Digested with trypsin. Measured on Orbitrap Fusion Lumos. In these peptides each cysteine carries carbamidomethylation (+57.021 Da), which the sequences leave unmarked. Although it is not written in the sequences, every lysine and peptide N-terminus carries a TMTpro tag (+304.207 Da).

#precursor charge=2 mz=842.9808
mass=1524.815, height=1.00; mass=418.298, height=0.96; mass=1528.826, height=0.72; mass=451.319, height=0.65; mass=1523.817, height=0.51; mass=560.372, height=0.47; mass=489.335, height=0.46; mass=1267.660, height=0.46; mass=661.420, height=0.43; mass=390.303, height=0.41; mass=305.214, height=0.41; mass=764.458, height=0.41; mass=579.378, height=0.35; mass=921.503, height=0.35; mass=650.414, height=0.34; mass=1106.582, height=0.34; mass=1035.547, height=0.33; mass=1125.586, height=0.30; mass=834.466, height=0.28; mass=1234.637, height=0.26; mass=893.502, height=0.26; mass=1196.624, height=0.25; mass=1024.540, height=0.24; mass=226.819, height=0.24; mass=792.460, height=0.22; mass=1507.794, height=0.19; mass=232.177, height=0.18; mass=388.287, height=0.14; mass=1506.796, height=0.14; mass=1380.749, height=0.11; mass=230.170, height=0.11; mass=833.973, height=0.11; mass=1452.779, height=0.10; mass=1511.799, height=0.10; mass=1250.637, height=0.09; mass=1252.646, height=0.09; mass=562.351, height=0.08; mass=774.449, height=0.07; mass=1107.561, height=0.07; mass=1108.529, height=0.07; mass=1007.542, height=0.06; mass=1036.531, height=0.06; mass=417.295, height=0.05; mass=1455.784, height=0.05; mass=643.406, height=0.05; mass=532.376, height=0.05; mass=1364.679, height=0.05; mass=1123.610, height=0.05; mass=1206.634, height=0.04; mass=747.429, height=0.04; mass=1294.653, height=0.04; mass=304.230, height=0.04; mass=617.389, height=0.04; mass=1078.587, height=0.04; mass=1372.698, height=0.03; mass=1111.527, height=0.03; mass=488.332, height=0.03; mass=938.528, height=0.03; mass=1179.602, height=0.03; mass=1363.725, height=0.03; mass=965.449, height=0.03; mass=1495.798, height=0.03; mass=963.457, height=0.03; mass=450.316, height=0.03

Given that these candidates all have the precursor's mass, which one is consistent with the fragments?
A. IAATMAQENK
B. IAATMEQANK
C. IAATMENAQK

Best fit: C
Ion matches (b and y): 12 for A, 14 for B and 18 for C.

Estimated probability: 0.99
Matched peaks:
451.319  y1
579.378  y2
650.414  y3
764.458  y4
893.502  y5
1024.540  y6
1125.586  y7
1196.624  y8
1267.660  y9
418.298  b1
489.335  b2
560.372  b3
661.420  b4
792.460  b5
921.503  b6
1035.547  b7
1106.582  b8
1234.637  b9
562.351  y2-NH3
747.429  y4-NH3
1179.602  y8-NH3
1250.637  y9-NH3
643.406  b4-H2O
774.449  b5-H2O
390.303  a1
532.376  a3
1078.587  a8
833.973  p-H2O(2+)
834.466  p-NH3(2+)
305.214  intact tag